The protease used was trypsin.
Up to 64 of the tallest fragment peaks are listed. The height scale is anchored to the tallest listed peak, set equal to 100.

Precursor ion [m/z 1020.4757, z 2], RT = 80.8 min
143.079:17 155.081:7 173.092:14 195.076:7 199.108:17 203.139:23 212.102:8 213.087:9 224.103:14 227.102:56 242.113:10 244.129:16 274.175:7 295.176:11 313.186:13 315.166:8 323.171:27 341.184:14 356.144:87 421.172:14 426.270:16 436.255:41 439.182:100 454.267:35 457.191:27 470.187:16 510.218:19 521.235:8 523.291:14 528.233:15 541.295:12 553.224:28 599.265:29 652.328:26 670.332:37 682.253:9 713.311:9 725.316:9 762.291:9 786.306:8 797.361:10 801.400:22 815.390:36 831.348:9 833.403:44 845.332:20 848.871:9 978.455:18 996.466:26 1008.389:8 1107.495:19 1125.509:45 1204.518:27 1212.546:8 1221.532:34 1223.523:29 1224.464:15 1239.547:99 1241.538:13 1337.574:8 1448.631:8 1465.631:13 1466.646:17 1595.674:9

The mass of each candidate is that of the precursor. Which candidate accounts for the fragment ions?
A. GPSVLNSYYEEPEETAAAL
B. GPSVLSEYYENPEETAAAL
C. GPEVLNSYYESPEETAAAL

Selected: B, GPSVLSEYYENPEETAAAL. The number of matched b and y ions is 9 for A, 14 for B and 6 for C.

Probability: 0.99
Fragment annotation: b(2) at 155.081; internal-TA at 173.092; internal-PE-CO at 199.108; y(2) at 203.139; internal-NP at 212.102; b(3)-H2O at 224.103; internal-PE at 227.102; b(3) at 242.113; internal-TAA at 244.129; y(3) at 274.175; a(4) at 313.186; internal-TAAA at 315.166; b(4)-H2O at 323.171; b(4) at 341.184; internal-PEE at 356.144; a(5) at 426.270; b(5)-H2O at 436.255; b(5) at 454.267; internal-PEET at 457.191; internal-ENPE at 470.187; b(6)-H2O at 523.291; internal-PEETA at 528.233; b(6) at 541.295; internal-PEETAA at 599.265; b(7)-H2O at 652.328; b(7) at 670.332; y(8) at 801.400; b(8)-H2O at 815.390; b(8) at 833.403; b(9)-H2O at 978.455; b(9) at 996.466; b(10)-H2O at 1107.495; b(10) at 1125.509; b(11)-H2O at 1221.532; b(11) at 1239.547; b(13)-NH3 at 1448.631; b(13) at 1465.631; b(13) isotope at 1466.646